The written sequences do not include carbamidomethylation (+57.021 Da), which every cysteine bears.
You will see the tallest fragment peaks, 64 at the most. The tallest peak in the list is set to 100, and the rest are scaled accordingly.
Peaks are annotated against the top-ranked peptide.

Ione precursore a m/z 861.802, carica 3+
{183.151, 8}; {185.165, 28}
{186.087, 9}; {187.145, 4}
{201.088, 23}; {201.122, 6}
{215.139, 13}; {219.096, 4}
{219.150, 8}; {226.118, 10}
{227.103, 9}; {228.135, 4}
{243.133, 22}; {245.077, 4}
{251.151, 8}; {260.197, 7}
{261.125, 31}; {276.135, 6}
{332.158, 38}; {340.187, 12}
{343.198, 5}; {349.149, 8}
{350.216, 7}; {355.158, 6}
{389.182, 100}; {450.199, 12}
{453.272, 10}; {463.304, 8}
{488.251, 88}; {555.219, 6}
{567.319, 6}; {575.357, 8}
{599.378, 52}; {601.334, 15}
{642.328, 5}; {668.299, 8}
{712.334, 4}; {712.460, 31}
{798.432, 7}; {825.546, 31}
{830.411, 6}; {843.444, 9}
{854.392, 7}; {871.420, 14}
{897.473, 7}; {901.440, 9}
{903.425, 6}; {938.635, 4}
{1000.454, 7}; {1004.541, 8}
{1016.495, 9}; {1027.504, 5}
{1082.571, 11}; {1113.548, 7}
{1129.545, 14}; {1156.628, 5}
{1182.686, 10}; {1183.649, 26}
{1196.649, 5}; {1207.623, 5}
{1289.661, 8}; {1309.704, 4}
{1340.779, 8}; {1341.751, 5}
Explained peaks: 260.197 y2 +LK, 187.145 y3++ +L, 599.378 y5 +PE, 712.460 y6 +L, 825.546 y7 +L, 938.635 y8 +I, 1182.686 y10 +DE, 1340.779 y12 +SA, 186.087 b2 +NA, 349.149 b3 +Y, 450.199 b4 +T, 1016.495 b9, 228.135 internal-GGI, 340.187 internal-LPE, 453.272 internal-LLPE, 567.319 internal-PQEIV
Peptide call: NAYTPQEIVGGISADEILLPELLK
Confidence in the match: confident, 99%
Mods: none
Molecular formula: C117H191N27O38
Backbone bonds with an ion: 12 of 23
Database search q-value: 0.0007
Neutral mass: 2582.384 Da
Residues whose order the peaks leave open: N1-A2, P5-V9, G10-I12, S13-A14, D15-E16, P20-E21, L23-K24

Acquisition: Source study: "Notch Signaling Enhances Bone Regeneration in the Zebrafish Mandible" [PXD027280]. Sample: Danio rerio. Recorded for this sample: material: regenerating mandible tissue. Digestion enzyme: trypsin. Analysis was carried out on Q Exactive HF. Fragment peaks have been charge-reduced to 1+ wherever their charge could be determined.